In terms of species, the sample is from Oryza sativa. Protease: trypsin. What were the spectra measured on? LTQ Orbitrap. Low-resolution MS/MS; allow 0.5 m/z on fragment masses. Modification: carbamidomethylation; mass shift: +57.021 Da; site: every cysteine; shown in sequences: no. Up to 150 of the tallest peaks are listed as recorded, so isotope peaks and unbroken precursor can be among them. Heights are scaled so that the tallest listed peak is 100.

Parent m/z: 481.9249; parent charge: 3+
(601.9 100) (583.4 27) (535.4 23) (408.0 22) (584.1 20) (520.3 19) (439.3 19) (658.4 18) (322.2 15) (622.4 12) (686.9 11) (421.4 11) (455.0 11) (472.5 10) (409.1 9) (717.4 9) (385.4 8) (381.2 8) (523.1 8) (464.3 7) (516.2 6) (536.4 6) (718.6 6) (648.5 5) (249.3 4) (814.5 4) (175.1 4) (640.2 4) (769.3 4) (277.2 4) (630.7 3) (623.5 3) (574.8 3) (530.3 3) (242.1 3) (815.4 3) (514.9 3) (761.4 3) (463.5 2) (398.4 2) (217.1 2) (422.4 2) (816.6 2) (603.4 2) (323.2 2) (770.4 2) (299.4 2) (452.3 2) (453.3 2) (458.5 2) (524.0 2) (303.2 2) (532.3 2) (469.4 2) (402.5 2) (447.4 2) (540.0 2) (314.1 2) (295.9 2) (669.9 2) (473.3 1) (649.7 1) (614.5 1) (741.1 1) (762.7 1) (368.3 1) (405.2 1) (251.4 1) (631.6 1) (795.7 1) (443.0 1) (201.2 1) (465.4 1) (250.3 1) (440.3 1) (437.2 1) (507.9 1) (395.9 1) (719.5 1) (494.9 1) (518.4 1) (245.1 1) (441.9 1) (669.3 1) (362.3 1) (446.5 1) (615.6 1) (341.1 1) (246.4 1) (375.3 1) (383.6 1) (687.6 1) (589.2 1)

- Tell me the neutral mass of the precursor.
  A neutral mass of 1442.753 Da follows from (m/z − 1.00728) × 3.

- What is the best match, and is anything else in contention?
  AGIYMLHCLPLR 99%

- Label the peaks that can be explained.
  y1 at 175.1, b3 at 242.1, y3 at 385.4, y6++ at 398.4, y7++ at 455.0, y8++ at 520.3, b9++ at 530.3, y9++ at 601.9, y5 at 658.4, y11++ at 686.9

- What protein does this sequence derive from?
  Cyclase-like protein 1 (CYL1, Q6ZIF9), residues 248 to 259 (other genes whose proteins hold it: 1).

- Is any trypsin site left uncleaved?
  The peptide contains none.

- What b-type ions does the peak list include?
  b3 and b9.